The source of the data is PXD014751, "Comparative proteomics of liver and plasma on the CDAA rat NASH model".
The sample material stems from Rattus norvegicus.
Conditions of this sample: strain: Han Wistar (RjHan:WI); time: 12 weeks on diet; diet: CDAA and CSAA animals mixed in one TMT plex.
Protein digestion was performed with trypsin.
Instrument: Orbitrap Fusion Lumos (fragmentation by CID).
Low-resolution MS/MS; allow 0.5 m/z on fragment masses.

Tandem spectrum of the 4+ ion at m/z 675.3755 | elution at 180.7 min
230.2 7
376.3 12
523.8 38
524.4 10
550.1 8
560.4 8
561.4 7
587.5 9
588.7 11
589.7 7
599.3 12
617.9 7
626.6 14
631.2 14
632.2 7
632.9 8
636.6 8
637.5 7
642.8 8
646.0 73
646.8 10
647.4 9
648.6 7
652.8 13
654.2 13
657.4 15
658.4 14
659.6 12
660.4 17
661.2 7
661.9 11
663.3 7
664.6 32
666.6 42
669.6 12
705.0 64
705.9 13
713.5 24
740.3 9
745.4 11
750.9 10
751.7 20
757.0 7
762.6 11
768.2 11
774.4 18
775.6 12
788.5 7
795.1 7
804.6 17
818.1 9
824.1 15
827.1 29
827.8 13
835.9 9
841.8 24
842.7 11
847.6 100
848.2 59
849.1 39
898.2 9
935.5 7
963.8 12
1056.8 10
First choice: (+229.16)-K(+229.16)WGTDEDK(+229.16)FTEILC(+57.02)LR
Estimated confidence: 0.99
Also possible: none
Modified residues: a TMT 6/10/11-plex tag on the N-terminus, a TMT 6/10/11-plex tag on K1, a TMT 6/10/11-plex tag on K8 and carbamidomethylation on C14 | Elemental formula: C113[13C]12H199N26[15N]3O34S | Precursor error: -1.5 ppm | Taxon: Rattus norvegicus | Measured neutral mass: 2697.473 Da
Assigned peaks: 523.8 is b5^2; 550.1 is b8^3; 587.5 is b1; 588.7 is b6^2; 599.3 is b9^3; 632.9 is b10^3; 642.8 is y14^3; 646.0 is b7^2; 657.4 is y5-NH3; 705.0 is y9^2 or y15^3; 762.6 is y10^2; 804.6 is b14^3; 827.1 is y11^2; 898.2 is b9^2; 963.8 is y14^2; 1056.8 is y15^2